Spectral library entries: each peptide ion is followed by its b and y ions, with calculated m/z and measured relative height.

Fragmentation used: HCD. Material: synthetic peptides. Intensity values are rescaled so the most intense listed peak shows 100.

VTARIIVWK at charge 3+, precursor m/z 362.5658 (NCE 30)
147.113|53 y1, 201.123|6 b2, 214.634|1 b4^2, 271.176|1 b5^2, 327.719|1 b6^2, 333.192|43 y2,
407.769|1 y6^2, 428.262|5 b4, 432.261|8 y3, 443.287|26 y7^2, 493.811|65 y8^2, 541.346|5 b5,
545.345|2 y4, 654.430|100 b6, 658.429|2 y5, 753.498|1 b7, 814.530|2 y6

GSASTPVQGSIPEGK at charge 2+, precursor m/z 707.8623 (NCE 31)
145.061|4 b2, 147.113|2 y1, 204.134|18 y2, 216.098|3 b3, 303.130|4 b4, 333.177|4 y3,
404.178|6 b5, 408.217|1 y8^2, 430.230|100 y4, 457.751|1 y9^2, 501.230|1 b6, 506.277|32 y10^2,
543.314|7 y5, 556.801|7 y11^2, 600.299|1 b7, 630.346|4 y6, 687.367|26 y7, 728.357|2 b8,
785.379|1 b9, 815.426|20 y8, 914.494|8 y9, 985.495|1 b11, 1011.547|91 y10, 1112.595|8 y11,
1199.627|4 y12, 1270.664|1 y13

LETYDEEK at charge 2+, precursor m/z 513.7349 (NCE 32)
147.113|7 y1, 243.134|43 b2, 276.155|13 y2, 342.148|2 y5^2, 344.182|3 b3, 392.672|2 y6^2,
405.198|9 y3, 520.225|19 y4, 683.288|20 y5, 784.336|100 y6, 913.379|29 y7

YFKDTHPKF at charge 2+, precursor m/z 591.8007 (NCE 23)
166.086|3 y1, 294.181|4 y2, 311.139|21 b2, 391.234|65 y3, 436.735|33 y7^2, 439.234|5 b3,
509.261|100 b8^2, 510.269|22 y8^2, 554.261|16 b4, 629.341|23 y5, 655.309|6 b5, 744.367|28 y6,
792.367|74 b6, 872.462|54 y7, 889.420|5 b7, 1019.531|5 y8

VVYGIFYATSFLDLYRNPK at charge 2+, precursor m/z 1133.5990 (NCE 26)
199.144|11 b2, 244.166|29 y2, 358.208|9 y3, 419.229|32 b4, 514.310|15 y4, 532.313|26 b5,
677.373|14 y5, 679.381|21 b6, 790.457|58 y6, 842.445|19 b7, 867.946|36 y14^2, 905.484|22 y7,
913.482|15 b8, 924.488|15 y15^2, 952.999|37 y16^2, 1014.529|9 b9, 1018.568|19 y8, 1034.531|100 y17^2,
1084.065|11 y18^2, 1165.636|15 y9, 1252.668|28 y10, 1353.716|38 y11, 1424.753|30 y12, 1476.741|12 b13,
1587.817|24 y13, 1734.885|31 y14

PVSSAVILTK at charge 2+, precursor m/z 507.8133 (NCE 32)
147.113|48 y1, 197.128|55 b2, 248.160|19 y2, 284.160|15 b3, 361.245|27 y3, 442.230|11 b5,
474.329|12 y4, 541.298|15 b6, 644.434|8 y6, 654.382|7 b7, 818.498|100 y8, 917.567|32 y9

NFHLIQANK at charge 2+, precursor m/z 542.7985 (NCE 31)
147.113|62 y1, 261.156|25 y2, 262.119|4 b2, 332.193|22 y3, 399.178|53 b3, 412.243|100 y7^2,
460.251|24 y4, 485.777|26 y8^2, 512.262|42 b4, 573.336|50 y5, 625.346|26 b5, 686.420|64 y6,
753.404|19 b6, 823.478|53 y7, 938.484|5 b8

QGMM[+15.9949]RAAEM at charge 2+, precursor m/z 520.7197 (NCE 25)
150.058|89 y1, 186.087|9 b2, 279.101|21 y2, 317.128|3 b3, 350.138|6 y3, 381.673|5 b7^2,
446.194|100 b8^2, 456.690|5 y8^2, 577.276|11 y5, 691.301|7 b6, 724.312|21 y6, 762.339|21 b7,
855.352|13 y7, 891.381|45 b8, 912.374|18 y8

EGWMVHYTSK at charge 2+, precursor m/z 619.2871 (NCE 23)
147.113|20 y1, 234.145|15 y2, 335.193|16 y3, 373.151|48 b3, 498.256|33 y4, 504.191|19 b4,
526.255|64 y8^2, 554.766|46 y9^2, 603.260|16 b5, 635.315|100 y5, 734.383|66 y6, 740.318|18 b6,
865.424|63 y7, 903.382|11 b7, 1004.429|16 b8, 1051.503|9 y8, 1091.462|9 b9